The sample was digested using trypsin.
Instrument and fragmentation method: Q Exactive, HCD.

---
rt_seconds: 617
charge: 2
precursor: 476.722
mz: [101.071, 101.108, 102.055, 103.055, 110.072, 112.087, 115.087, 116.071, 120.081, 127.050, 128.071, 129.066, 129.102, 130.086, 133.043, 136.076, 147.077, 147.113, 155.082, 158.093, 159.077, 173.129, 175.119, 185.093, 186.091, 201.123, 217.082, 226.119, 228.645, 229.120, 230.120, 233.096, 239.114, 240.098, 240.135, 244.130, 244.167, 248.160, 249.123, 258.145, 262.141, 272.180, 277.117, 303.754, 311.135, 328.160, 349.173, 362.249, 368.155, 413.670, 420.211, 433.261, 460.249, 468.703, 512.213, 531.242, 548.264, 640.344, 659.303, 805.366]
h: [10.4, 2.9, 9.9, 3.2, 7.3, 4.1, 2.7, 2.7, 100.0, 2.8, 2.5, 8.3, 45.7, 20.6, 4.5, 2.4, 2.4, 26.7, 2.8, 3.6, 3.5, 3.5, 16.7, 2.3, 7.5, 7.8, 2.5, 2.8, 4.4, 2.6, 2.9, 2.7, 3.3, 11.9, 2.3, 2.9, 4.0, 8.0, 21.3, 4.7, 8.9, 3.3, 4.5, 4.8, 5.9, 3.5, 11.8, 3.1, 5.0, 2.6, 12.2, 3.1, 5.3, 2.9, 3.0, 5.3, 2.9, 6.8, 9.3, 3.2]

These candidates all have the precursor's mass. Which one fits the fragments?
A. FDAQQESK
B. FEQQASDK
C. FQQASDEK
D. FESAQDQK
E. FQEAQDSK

B. b and y ions matched in the spectrum: 2 for A, 7 for B, 2 for C, 3 for D and 5 for E.

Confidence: confident, 99%
Fragment matches: 120.081 [Imm-F] | 129.102 [y1-H2O] | 147.113 [y1] | 249.123 [a2] | 130.086 [y1-NH3] | 420.211 [y4] | 349.173 [y3] | 101.071 [Imm-Q] | 102.055 [Imm-E] | 659.303 [y6-NH3] | 262.141 [y2] | 531.242 [y5-NH3] | 277.117 [b2] | 159.077 [AS internal] | 328.160 [QQA internal] | 805.366 [y7] | 244.130 [y2-H2O] | 548.264 [y5] | 101.108 [Imm-K]